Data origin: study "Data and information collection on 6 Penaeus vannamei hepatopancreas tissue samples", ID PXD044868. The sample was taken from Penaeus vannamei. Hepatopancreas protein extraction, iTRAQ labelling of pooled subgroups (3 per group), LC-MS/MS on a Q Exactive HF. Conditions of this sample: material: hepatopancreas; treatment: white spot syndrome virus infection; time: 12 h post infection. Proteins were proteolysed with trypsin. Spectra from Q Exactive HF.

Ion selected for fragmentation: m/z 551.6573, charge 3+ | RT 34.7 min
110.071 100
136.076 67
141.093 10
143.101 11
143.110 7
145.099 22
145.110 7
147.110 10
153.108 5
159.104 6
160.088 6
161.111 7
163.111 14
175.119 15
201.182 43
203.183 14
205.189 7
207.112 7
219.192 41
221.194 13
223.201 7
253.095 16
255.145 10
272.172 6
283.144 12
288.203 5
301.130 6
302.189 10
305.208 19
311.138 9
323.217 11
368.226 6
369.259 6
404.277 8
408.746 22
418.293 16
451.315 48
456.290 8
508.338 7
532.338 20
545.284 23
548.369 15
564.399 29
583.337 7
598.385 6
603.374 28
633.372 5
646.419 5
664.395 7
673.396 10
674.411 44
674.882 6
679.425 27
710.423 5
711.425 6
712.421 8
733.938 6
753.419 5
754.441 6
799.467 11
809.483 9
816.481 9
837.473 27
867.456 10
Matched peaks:
ion	m/z
Imm-H	110.071
Imm-Y	136.076
int. YH	301.130
whole tag	305.208
y4^2	408.746
b1	418.293
y1	451.315
b2	532.338
b7^2	545.284
y2	564.399
b3	603.374
a4	646.419
b4	674.411
y3	679.425
y4-NH3	799.467
a5	809.483
y4	816.481
b5	837.473
Putative IDs:
1) [+304.2054]-LNAAYHDLK[+304.2054] [99%]
PTMs: an iTRAQ 8-plex tag on the N-terminus and an iTRAQ 8-plex tag on K9; Calculated mass: 1651.9507 Da; Precursor error: -0.4 ppm; Bonds covered: 8 of 8; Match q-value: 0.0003; Source protein: Tubulin-specific chaperone A (C7M84_002316, A0A3R7PPY4); Taxon: Penaeus vannamei